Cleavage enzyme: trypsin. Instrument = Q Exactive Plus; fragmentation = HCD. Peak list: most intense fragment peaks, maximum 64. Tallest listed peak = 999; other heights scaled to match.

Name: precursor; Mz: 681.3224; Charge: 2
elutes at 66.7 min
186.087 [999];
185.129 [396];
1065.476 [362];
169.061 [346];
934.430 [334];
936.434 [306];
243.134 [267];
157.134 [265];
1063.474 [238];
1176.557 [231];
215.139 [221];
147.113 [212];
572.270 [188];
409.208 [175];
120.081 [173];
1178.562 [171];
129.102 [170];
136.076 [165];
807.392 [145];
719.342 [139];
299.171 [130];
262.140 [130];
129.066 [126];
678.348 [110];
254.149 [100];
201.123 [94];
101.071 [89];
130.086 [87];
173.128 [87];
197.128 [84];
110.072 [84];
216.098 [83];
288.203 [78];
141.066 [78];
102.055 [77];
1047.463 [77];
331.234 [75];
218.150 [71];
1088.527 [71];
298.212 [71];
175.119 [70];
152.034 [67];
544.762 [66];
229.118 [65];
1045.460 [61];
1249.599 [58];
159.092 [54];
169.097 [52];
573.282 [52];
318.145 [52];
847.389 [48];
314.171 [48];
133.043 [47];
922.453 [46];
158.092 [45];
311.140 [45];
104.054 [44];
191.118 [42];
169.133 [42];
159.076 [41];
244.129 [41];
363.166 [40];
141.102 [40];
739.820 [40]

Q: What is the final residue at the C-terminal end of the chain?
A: Lysine, K.

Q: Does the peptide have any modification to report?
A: No, nothing to report.

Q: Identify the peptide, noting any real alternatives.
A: GQLESQFYFDK (confidence 99%)

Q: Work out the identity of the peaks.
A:
Q immonium: 101.07
E immonium: 102.06
F immonium: 120.08
y1-H2O: 129.10
y1-NH3: 130.09
Y immonium: 136.08
y1: 147.11
a2: 158.09
b2-NH3: 169.06
b2: 186.09
int. LE-CO: 215.14
int. SQ: 216.10
int. LE: 243.13
y2-H2O: 244.13
y2: 262.14
b3: 299.17
int. FY: 311.14
int. SQF: 363.17
y3: 409.21
y4: 572.27
y5: 719.34
y7: 934.43
y8-H2O: 1045.46
y8: 1063.47
y9: 1176.56
Apparently also in the isolation window: LAIEEESMELAK [z=2] - b2 185.13, y2 218.15, b3 298.21, y3 331.23, y6 678.35, y7 807.39, y8 936.43, y9 1065.48, y10 1178.56, y11 1249.60